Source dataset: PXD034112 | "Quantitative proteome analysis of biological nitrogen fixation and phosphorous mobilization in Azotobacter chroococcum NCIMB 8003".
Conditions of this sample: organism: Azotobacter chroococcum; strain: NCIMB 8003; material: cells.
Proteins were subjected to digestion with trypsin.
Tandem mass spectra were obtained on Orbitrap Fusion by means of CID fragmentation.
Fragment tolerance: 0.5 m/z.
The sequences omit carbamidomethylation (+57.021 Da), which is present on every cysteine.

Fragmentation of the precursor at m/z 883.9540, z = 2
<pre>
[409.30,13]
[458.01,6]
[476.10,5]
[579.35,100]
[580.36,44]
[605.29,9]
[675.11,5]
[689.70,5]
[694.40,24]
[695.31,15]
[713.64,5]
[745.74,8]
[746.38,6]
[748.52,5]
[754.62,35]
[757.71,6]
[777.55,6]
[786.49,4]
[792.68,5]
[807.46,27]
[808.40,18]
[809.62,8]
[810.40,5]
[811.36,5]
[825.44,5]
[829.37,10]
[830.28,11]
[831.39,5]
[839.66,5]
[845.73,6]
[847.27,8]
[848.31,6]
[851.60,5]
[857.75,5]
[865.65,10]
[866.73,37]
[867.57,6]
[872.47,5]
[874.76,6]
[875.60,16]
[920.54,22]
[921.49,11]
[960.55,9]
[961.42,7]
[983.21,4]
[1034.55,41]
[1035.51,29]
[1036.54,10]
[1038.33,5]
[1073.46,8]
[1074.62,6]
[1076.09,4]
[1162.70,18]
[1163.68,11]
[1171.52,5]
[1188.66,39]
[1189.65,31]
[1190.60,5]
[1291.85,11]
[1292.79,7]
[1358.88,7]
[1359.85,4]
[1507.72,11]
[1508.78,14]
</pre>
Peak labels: 409.30: y3 +FSR | 579.35: y5 +GL | 694.40: y6 +D | 807.46: y7 +I | 920.54: y8 +L | 1034.55: y9 +N | 1162.70: y10 +K | 1291.85: y11 +E | 1507.72: y13 +SE | 754.62: y13^2 | 476.10: b4 | 605.29: b5 +E | 847.27: b7 +KN | 960.55: b8 +L | 1073.46: b9 +I | 1188.66: b10 +D | 829.37: b7-H2O | 830.28: b7-NH3 | 1171.52: b10-NH3 | 580.36: y5 13C | 808.40: y7 13C | 831.39: b7-NH3 13C | 921.49: y8 13C | 1035.51: y9 13C | 1074.62: b9 13C | 1163.68: y10 13C | 1189.65: b10 13C | 1292.79: y11 13C
Ranking:
1. MQSEEKNLIDGLFSR - 99%
Elemental formula: C75H123N21O26S
Calculated mass: 1765.8669 Da
Intensity explained: 68%
Bond coverage: 9 of 14
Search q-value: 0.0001
Measured neutral mass: 1765.893 Da